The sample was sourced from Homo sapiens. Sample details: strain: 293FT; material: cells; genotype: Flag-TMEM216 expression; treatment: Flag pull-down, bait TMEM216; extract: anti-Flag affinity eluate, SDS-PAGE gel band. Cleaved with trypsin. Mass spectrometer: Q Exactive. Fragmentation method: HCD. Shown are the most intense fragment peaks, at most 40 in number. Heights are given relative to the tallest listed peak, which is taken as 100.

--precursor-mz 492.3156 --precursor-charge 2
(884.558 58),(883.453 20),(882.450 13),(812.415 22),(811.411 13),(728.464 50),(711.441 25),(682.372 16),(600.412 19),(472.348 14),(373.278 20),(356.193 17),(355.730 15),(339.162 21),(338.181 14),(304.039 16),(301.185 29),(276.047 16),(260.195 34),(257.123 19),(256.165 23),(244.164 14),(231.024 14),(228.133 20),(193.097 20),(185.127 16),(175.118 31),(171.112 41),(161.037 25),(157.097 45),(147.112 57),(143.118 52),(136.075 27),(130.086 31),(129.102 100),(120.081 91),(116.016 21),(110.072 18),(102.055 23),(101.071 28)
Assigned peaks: {"147.112": "y1", "260.195": "y2", "373.278": "y3", "472.348": "y4", "600.412": "y5", "728.464": "y6", "884.558": "y8", "157.097": "b2", "256.165": "b3", "130.086": "y1-17", "711.441": "y6-17", "129.102": "a2", "228.133": "VQ internal", "257.123": "QQ internal", "356.193": "VQQ internal", "101.071": "Imm-Q"}
Putative IDs: {"VGVQQVLLK": 0.99}
Mods: none
Molecular formula: C45H82N12O12
Calculated mass: 982.6175 Da
Cleavages seen: 8 of 8
Protein match: Importin-7 (IPO7, O95373)
Protein positions: 298-306
Protein's organism: Homo sapiens
Observed mass: 982.617 Da
Specificity: one end was not made by the enzyme
Order not shown by the fragments: none